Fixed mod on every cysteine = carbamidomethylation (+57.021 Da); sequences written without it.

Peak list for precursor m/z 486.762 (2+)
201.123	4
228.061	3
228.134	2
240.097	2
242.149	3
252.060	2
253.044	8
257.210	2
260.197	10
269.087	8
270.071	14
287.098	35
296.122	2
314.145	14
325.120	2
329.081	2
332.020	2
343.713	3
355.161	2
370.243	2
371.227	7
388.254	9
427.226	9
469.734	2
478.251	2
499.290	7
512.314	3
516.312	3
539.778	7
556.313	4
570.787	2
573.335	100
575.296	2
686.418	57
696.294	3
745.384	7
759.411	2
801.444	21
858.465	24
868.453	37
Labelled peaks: y2 +IK = 260.197, y3 +Q = 388.254, y4 +Q = 516.312, y5 +G = 573.335, y6 +I = 686.418, y6++ = 343.713, y7 +D = 801.444, y8 +G = 858.465, b3 +NGD = 287.098, y3-H2O = 370.243, y3-NH3 = 371.227, y4-NH3 = 499.290, y5-NH3 = 556.313, b3-H2O = 269.087, b3-NH3 = 270.071, b7-NH3 = 696.294, int QI = 242.149, int GQQ = 314.145, int IGQQ = 427.226
Call: NGDIGQQIK - 0.99
Modified residues: none | Formula: C40H69N13O15 | Monoisotopic mass: 971.5036 Da | Source protein: EMILIN-2 (EMILIN2, Q9BXX0) | Organism: Homo sapiens

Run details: The sample was sourced from Homo sapiens. The sample: material: exosomes (extracellular vesicles) from AML blasts; clinical group: acute myeloid leukemia; method: LC-MS/MS, Q Exactive. Cleaved with trypsin. The method of fragmentation was HCD.